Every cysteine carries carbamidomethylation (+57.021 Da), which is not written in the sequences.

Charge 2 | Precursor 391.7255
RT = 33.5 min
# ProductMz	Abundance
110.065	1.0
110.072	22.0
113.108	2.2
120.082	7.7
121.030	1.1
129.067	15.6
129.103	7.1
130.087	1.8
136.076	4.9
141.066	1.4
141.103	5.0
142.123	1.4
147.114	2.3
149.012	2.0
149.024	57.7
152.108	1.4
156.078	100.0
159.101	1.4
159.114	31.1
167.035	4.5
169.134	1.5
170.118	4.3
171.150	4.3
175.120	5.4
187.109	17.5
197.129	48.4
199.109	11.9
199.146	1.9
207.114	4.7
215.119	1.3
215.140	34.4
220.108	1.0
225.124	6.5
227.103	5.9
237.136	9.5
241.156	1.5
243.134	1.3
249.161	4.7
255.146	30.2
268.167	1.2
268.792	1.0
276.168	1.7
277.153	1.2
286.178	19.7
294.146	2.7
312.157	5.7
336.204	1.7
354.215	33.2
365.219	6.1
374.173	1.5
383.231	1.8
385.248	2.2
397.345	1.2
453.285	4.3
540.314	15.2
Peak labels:
156.078  y1
255.146  y2
354.215  y3
453.285  y4
540.314  y5
243.134  b2
237.136  y2-H2O
336.204  y3-H2O
225.124  b2-H2O
312.157  b3-H2O
215.140  a2
159.114  internal SV-CO
171.150  internal VV-CO
187.109  internal SV
199.146  internal VV
268.167  internal SVV-H2O
286.178  internal SVV
385.248  internal SVVV
110.072  H immonium
Rank 1: EISVVVH
Probability: 0.98
Mods: none; Elemental formula: C35H59N9O11; Calculated mass: 781.4334 Da; Mass error: +3.9 ppm; Organism: Homo sapiens; Precursor neutral mass: 781.436 Da

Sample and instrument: The sample was taken from Homo sapiens. The method of fragmentation was HCD.